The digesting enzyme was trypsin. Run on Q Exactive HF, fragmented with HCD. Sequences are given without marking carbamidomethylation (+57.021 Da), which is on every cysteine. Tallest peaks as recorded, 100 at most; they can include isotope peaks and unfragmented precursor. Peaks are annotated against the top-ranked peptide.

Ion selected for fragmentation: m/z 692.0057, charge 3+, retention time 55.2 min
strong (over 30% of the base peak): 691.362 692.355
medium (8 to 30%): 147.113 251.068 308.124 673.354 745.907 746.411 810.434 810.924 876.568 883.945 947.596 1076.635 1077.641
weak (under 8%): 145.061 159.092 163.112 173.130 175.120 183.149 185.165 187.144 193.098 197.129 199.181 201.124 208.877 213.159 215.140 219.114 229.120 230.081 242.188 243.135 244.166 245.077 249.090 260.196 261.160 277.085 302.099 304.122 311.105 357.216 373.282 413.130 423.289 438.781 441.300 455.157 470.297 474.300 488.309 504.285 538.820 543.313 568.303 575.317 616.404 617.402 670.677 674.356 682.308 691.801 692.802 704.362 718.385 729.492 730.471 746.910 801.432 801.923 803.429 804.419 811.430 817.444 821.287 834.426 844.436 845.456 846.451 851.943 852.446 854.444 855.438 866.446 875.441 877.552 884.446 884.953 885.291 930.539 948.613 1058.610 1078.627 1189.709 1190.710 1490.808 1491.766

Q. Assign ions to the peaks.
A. 147.113 is y1 | 260.196 is y2 | 373.282 is y3 | 187.144 is y3(2+) | 488.309 is y4 | 616.404 is y5 | 729.492 is y6 | 438.781 is y7(2+) | 947.596 is y8 | 474.300 is y8(2+) | 1076.635 is y9 | 538.820 is y9(2+) | 1189.709 is y10 | 1490.808 is y13 | 745.907 is y13(2+) | 810.434 is y14(2+) | 883.945 is y15(2+) | 145.061 is b2 | 308.124 is b3 | 455.157 is b4 | 242.188 is y2-18 | 470.297 is y4-18 | 801.432 is y14-18(2+) | 801.923 is y14-17(2+) | 851.943 is y15-64(2+) | 875.441 is y15-17(2+) | 670.677 is precursor-64(3+) | 201.124 is int DL-28 | 215.140 is int EI-28 | 219.114 is int AF | 229.120 is int DL | 243.135 is int EI | 245.077 is int DE | 249.090 is int M[+15.9949]E-28 | 261.160 is int FL | 277.085 is int M[+15.9949]E | 302.099 is int EGD | 311.105 is int YM[+15.9949] | 357.216 is int LKD | 504.285 is int FLKD | 617.402 is y5 iso1 | 746.411 is y13(2+) iso1 | 746.910 is y13(2+) iso2 | 852.446 is y15-64(2+) iso1 | 884.446 is y15(2+) iso1 | 884.953 is y15(2+) iso2 | 1077.641 is y9 iso1 | 1190.710 is y10 iso1

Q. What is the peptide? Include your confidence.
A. SGYM[+15.9949]EGDEIEAFLKDLLK
Assignment confidence: 0.99
Runners-up: none close